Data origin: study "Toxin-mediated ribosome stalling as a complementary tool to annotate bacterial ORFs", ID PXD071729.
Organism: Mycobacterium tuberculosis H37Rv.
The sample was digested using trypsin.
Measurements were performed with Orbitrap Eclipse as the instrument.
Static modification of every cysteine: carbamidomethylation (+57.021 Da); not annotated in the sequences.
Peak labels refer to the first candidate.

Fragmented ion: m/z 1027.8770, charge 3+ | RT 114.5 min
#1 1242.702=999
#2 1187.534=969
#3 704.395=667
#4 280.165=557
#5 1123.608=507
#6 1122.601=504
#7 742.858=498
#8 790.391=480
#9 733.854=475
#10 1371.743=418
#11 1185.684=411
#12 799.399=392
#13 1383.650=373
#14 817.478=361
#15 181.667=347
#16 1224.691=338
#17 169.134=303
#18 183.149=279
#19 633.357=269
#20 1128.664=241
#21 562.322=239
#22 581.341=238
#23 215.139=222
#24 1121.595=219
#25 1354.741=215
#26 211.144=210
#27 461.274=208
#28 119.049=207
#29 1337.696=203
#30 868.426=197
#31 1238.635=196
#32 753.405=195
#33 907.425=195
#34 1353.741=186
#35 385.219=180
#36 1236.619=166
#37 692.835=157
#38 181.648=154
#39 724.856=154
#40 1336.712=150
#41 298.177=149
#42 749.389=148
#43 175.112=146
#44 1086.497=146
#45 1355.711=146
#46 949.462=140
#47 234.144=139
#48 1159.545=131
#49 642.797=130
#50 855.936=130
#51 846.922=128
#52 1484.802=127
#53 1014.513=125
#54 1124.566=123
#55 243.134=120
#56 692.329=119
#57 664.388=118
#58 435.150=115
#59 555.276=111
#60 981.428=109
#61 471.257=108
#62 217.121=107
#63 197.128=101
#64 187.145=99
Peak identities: 234.144 y2 +SK | 461.274 y4 +NL | 562.322 y5 +T | 633.357 y6 +A | 704.395 y7 +A | 817.478 y8 +I | 1128.664 y11 +TPL | 1185.684 y12 +G | 1242.702 y13 +G | 1371.743 y14 +E | 385.219 b3 +DRL | 581.341 b5 +PV | 868.426 b8 +GDD | 1086.497 b9 +W(diox) | 1187.534 b10 +T | 642.797 b11++ +P | 1383.650 b12 +V | 692.329 b12++ | 742.858 b13++ +T | 799.399 b14++ +L | 855.936 b15++ +L | 217.121 y2-NH3 | 1224.691 y13-H2O | 1353.741 y14-H2O | 1354.741 y14-NH3 | 733.854 b13-H2O++ | 790.391 b14-H2O++ | 846.922 b15-H2O++ | 1124.566 b21-NH3++ | 1159.545 a10 | 169.134 internal PV-CO | 183.149 internal LP-CO | 187.145 internal TL-CO | 197.128 internal PV | 211.144 internal LP | 215.139 internal TL | 243.134 internal LE | 280.165 internal TPV-H2O | 298.177 internal TPV | 435.150 internal DW(diox)T | 692.835 b12++ isotope
Proposed peptide: DRLPVGDDW(diox)TPVTLLEGGTPLIAATNLSK 90%
PTMs: dioxidation on W9; Chemical formula: C136H221N35O46; Calculated mass: 3080.6030 Da; Precursor error: +2.0 ppm; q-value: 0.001; Source protein: Threonine synthase (thrC, P9WG59); Location: 21-49; Protein's organism: Mycobacterium tuberculosis